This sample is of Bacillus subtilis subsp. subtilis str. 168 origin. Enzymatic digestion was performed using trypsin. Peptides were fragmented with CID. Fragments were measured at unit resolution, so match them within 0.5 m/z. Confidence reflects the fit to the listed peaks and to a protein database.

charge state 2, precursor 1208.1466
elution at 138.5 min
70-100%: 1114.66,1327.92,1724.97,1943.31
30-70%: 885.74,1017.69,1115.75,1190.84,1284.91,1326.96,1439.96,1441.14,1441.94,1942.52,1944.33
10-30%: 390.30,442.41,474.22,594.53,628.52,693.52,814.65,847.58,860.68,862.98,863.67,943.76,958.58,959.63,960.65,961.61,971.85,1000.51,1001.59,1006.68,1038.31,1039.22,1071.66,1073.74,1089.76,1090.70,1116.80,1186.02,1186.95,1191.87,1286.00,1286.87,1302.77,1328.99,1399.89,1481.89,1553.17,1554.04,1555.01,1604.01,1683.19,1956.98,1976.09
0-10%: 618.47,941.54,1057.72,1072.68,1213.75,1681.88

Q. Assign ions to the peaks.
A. 442.41: y(4), 628.52: y(6), 814.65: y(8), 885.74: y(9), 1000.51: y(10), 1114.66: y(11), 1213.75: y(12), 1326.96: y(13), 1439.96: y(14), 1553.17: y(15), 1942.52: y(18), 971.85: y(18)²⁺, 474.22: b(4), 863.67: b(7), 1089.76: b(9), 958.58: b(8)-H2O, 1071.66: b(9)-H2O, 1186.02: b(10)-NH3, 1284.91: b(11)-NH3, 1001.59: y(10) M+1, 1090.70: b(9) M+1, 1115.75: y(11) M+1, 1186.95: b(10)-NH3 M+1, 1286.00: b(11)-NH3 M+1

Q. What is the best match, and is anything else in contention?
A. QTLMPYEIIIVNDAGESVVPVK, probability 0.99

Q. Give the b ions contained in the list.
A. b4, b7 and b9.

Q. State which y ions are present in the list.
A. y4, y6, y8, y9, y10, y11, y12, y13, y14, y15 and y18.